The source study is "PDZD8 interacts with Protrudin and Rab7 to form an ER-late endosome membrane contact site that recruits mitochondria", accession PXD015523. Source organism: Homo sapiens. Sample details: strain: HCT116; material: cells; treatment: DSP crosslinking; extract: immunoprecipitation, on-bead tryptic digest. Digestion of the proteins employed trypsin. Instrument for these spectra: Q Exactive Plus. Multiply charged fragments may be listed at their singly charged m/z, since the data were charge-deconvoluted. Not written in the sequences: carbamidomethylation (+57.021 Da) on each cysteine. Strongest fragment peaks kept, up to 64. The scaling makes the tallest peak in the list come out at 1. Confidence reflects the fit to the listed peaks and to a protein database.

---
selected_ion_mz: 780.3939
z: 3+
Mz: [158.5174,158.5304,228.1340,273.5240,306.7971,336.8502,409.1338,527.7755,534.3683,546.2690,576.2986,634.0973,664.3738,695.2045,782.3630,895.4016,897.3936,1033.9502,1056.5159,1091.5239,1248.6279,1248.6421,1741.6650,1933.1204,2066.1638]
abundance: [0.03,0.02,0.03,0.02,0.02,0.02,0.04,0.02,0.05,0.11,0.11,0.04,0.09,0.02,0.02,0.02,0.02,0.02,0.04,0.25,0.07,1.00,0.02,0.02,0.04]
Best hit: no confident match